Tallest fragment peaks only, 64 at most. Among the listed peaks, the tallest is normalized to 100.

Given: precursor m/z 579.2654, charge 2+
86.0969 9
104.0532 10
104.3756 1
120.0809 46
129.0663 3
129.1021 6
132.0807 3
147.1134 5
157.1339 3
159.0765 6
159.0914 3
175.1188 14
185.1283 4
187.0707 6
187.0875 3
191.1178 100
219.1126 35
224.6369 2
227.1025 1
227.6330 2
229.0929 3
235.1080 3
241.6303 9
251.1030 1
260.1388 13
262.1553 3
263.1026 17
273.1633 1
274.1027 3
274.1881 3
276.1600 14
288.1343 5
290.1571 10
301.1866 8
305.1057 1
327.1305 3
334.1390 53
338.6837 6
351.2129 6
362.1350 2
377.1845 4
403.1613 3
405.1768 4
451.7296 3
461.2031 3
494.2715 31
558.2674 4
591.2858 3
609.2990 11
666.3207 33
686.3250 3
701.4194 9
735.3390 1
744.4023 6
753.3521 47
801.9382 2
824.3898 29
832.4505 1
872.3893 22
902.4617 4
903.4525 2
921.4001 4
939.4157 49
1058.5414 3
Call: AFDASGN[Deamidated]GYVR
Confidence in the match: 0.99
Precursor error: +1.2 ppm | Explained intensity: 71% | Cleavages seen: 8 of 10 | Source protein: Fatty acid synthase (PSYICH_LOCUS15116, A0A9P0DBQ1) | Protein's organism: Psylliodes chrysocephalus | Observed mass: 1156.516 Da | Residues the ladder does not order: A1-F2, G8-Y9
Assignments:
86.0969 9 ?
104.0532 10 ?
104.3756 1 ?
120.0809 46 imm. F
129.0663 3 ?
129.1021 6 ?
132.0807 3 ?
147.1134 5 ?
157.1339 3 ?
159.0765 6 internal AS
159.0914 3 ?
175.1188 14 y1
185.1283 4 ?
187.0707 6 internal DA
187.0875 3 ?
191.1178 100 a2
219.1126 35 b2
224.6369 2 ?
227.1025 1 ?
227.6330 2 ?
229.0929 3 ?
235.1080 3 internal FD-CO
241.6303 9 ?
251.1030 1 ?
260.1388 13 ?
262.1553 3 ?
263.1026 17 internal FD
273.1633 1 ?
274.1027 3 internal DAS
274.1881 3 y2
276.1600 14 ?
288.1343 5 ?
290.1571 10 ?
301.1866 8 ?
305.1057 1 ?
327.1305 3 ?
334.1390 53 b3
338.6837 6 ?
351.2129 6 ?
362.1350 2 ?
377.1845 4 a4
403.1613 3 ?
405.1768 4 b4
451.7296 3 ?
461.2031 3 y9-H2O 2+
494.2715 31 y4
558.2674 4 ?
591.2858 3 ?
609.2990 11 y5
666.3207 33 y6
686.3250 3 ?
701.4194 9 ?
735.3390 1 y7-H2O
744.4023 6 ?
753.3521 47 y7
801.9382 2 ?
824.3898 29 y8
832.4505 1 ?
872.3893 22 ?
902.4617 4 ?
903.4525 2 ?
921.4001 4 y9-H2O
939.4157 49 y9
1058.5414 3 ?

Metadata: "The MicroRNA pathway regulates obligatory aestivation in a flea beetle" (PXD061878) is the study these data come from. Organism: Psylliodes chrysocephalus. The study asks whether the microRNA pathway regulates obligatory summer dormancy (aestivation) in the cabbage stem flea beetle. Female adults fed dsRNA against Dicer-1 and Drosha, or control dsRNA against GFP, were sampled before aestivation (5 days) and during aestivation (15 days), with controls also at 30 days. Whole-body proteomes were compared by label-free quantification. Sample details: material: whole body, adult females (pool of 4). Protein cleavage by trypsin. Mass spectrometer: Q Exactive. Fragmentation method: HCD.